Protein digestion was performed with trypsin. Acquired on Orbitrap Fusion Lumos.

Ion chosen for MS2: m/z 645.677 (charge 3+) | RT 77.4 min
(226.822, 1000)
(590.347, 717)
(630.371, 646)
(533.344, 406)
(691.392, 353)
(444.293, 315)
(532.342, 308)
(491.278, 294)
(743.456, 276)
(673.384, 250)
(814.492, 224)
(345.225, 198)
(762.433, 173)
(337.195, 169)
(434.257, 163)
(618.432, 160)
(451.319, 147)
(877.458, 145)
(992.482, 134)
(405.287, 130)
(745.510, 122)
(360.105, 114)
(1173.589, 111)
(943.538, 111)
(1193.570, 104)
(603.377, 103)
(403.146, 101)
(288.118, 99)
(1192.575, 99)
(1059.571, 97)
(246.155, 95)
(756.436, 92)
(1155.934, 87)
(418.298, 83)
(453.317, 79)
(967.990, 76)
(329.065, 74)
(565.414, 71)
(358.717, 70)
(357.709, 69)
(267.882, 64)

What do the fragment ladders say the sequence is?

In neutral form, the 3+ precursor at m/z 645.677 has a mass of 1934.009 Da.

The y series is read from the C-terminus and starts from water plus a proton (19.018):
y2 246.155: +227.137 = a gap that fits A + R, or L/I + N, or Q + V (order open)
y3 345.225: +99.070 = V
y4 444.293: +99.068 = V
y5 630.371: +186.078 = W
y6 743.456: +113.085 = L/I
y7 814.492: +71.036 = A
y8 943.538: +129.046 = E
y10 1173.589: +230.051 = tentatively D + D
From the final y ion to the whole peptide (MH+): 761.43 = an unread stretch

b fragments, read from the N-terminus, starting with one proton (1.007):
b1 434.257: +433.250 = E with the terminal +304.21
b2 491.278: +57.021 = G
b3 590.347: +99.069 = V
b4 691.392: +101.045 = T
b5 762.433: +71.041 = A
b6 877.458: +115.025 = D
b7 992.482: +115.024 = D
b9 1192.575: +200.093 = a gap that fits A + E (order open)

Together the steps give [TMTpro]-EGVTADDEALWVV(227.137 Da), with each open stretch written as its mass. Read L as L or I.

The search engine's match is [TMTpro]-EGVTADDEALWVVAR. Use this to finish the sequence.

Gap 227.137 -> AR (227.138)
Its calculated mass is 1934.007 Da, and the precursor gives 1934.009.

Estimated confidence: almost certain
What each peak is:
246.155	y2
288.118	int(TAD)
345.225	y3
360.105	int(DDE)
403.146	int(TADD)
434.257	b1
444.293	y4
491.278	b2
590.347	b3
630.371	y5
673.384	b4-H2O
691.392	b4
743.456	y6
762.433	b5
814.492	y7
877.458	b6
943.538	y8
992.482	b7
1173.589	y10
1192.575	b9
1193.570	b9 M+1